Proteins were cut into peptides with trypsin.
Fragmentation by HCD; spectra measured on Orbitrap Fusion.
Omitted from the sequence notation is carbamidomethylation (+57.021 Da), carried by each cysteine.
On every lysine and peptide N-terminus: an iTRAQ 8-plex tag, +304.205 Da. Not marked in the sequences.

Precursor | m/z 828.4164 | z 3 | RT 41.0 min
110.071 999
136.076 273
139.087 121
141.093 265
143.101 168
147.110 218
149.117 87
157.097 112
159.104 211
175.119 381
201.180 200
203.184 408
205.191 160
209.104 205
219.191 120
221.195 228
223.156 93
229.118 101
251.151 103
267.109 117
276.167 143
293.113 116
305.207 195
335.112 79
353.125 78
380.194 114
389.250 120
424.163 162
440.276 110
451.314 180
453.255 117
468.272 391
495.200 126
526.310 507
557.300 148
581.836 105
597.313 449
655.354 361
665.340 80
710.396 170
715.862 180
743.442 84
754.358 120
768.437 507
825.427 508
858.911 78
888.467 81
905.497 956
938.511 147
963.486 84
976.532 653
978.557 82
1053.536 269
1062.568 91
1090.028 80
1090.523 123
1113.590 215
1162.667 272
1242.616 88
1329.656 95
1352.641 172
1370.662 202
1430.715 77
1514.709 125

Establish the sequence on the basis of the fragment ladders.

Charge 3+ and m/z 828.4164 put the neutral mass of the precursor at 2482.227 Da.

y ions: C-terminus first, starting mass water plus a proton (19.018):
y1 175.119: +156.101 = R
y2 276.167: +101.048 = T
y3 389.250: +113.083 = L/I
y4 526.310: +137.060 = H
y5 655.354: +129.044 = E
y6 768.437: +113.083 = L/I
y7 905.497: +137.060 = H
y8 976.532: +71.035 = A
y9 1113.590: +137.058 = H
y10 1242.616: +129.026 = E
y11 1329.656: +87.040 = S
y12 1430.715: +101.059 = T
The gap from the last y ion to the whole peptide (MH+) is 1052.52, which corresponds to a gap (residues unknown)

Series: b; read from: N-terminus; start: a proton (1.007):
b1 468.272: +467.265 = Y with the terminal +304.21
b2 597.313: +129.041 = E
b3 710.396: +113.083 = L/I
b4 825.427: +115.031 = D
b5 938.511: +113.084 = L/I
b6 1053.536: +115.025 = D
b 1370.662: +317.126 = possibly M + W (order not shown)

The assignment is YEIDLDTSEHAHLEHITR, and calculation gives its mass as 2482.240 Da. The ladders do not distinguish L from I.

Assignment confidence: 0.99
Annotated peaks:
H immonium 110.071
y(7) 905.497
y(8) 976.532
b(4) 825.427
y(4) 526.310
y(6) 768.437
b(2) 597.313
b(1) 468.272
y(1) 175.119
y(5) 655.354
Y immonium 136.076
b(6) 1053.536
y(9) 1113.590
int HA 209.104
b(9) 1370.662
y(12)++ 715.862
b(9)-H2O 1352.641
b(3) 710.396
y(9)++ 557.300
b(5) 938.511
y(2) 276.167
b(10)++ 754.358
y(3) 389.250
int EH 267.109
y(7)++ 453.255
int HLE 380.194
a(1) 440.276
int HL 251.151
int ID 229.118
y(11) 1329.656
int HL-CO 223.156
y(10) 1242.616
y(7)-NH3 888.467
y(11)++ 665.340
y(12) 1430.715